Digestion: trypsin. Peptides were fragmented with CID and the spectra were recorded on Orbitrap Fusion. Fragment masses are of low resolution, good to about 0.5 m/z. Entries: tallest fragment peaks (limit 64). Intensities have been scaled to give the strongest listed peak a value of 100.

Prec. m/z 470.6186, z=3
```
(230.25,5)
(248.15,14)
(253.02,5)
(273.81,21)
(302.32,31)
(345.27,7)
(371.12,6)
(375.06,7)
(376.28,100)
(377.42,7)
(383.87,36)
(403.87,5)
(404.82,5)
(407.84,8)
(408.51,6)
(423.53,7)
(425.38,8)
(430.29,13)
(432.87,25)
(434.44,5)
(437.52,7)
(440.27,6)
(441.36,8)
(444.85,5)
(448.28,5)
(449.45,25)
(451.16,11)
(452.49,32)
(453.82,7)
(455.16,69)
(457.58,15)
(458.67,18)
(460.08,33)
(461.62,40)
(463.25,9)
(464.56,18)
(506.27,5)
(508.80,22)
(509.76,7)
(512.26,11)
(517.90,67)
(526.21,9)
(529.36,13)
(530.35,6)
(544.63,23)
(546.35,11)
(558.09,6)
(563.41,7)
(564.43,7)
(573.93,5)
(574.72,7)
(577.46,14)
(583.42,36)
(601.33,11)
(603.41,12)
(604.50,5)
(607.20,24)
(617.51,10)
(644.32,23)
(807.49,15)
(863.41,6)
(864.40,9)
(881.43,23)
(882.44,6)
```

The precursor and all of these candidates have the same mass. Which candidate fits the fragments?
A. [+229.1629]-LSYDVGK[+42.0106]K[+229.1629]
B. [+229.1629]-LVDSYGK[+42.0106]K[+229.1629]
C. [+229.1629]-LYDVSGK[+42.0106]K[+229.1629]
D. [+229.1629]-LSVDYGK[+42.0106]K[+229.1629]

Answer: D

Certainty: high, 99%
Assigned peaks: y_2++ = 273.81, y_3++ = 302.32, y_1 = 376.28, y_1 13C = 377.42, y_4++ = 383.87, b_2 = 430.29, y_5++ = 441.36, b_7-H2O++ = 508.80, b_7++ = 517.90, b_3 = 529.36, y_2 = 546.35, y_3 = 603.41, y_3 13C = 604.50, b_4 = 644.32, b_5 = 807.49, b_6 = 864.40, y_5 = 881.43, y_5 13C = 882.44